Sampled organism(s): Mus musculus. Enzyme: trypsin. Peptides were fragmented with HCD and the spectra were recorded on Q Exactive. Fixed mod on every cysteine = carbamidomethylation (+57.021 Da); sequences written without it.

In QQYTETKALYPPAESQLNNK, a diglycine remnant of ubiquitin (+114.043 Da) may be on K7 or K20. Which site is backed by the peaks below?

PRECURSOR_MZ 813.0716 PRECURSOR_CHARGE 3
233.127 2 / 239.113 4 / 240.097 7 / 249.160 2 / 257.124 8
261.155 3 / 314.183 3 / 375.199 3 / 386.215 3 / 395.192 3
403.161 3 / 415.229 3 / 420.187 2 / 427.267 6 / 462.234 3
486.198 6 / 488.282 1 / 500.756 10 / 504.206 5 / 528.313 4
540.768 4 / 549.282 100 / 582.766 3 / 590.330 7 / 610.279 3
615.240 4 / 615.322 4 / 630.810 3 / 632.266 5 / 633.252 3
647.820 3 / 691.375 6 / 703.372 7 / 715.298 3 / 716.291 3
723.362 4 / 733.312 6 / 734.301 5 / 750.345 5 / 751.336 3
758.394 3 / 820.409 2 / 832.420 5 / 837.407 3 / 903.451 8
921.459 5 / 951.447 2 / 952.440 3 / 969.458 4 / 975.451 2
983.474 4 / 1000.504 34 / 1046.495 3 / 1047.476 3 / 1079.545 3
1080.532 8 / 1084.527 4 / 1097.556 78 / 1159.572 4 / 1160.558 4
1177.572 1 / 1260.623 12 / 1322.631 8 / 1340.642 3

The site turns out to be K7: QQYTETK[GG]ALYPPAESQLNNK. y10++ at 549.282, y10 at 1097.556 and y11 at 1260.623 can be explained by K7 but not by K20.

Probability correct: 99%
Identified fragments: 239.113 -> b2-H2O; 240.097 -> b2-NH3; 257.124 -> b2; 261.155 -> y2; 314.183 -> internal K[GG]A; 375.199 -> y3; 395.192 -> internal PPAE; 403.161 -> b3-NH3; 415.229 -> internal TK[GG]A; 420.187 -> b3; 427.267 -> internal K[GG]AL; 488.282 -> y4; 500.756 -> y9++; 504.206 -> b4-NH3; 528.313 -> internal TK[GG]AL; 540.768 -> y10-NH3++; 549.282 -> y10++; 590.330 -> internal K[GG]ALY; 610.279 -> internal PPAESQ; 630.810 -> y11++; 632.266 -> b5-H2O; 633.252 -> b5-NH3; 703.372 -> y6; 733.312 -> b6-H2O; 734.301 -> b6-NH3; 832.420 -> y7; 903.451 -> y8; 983.474 -> y9-NH3; 1000.504 -> y9; 1046.495 -> b8-H2O; 1047.476 -> b8-NH3; 1079.545 -> y10-H2O; 1080.532 -> y10-NH3; 1097.556 -> y10; 1159.572 -> b9-H2O; 1160.558 -> b9-NH3; 1260.623 -> y11; 1322.631 -> b10-H2O; 1340.642 -> b10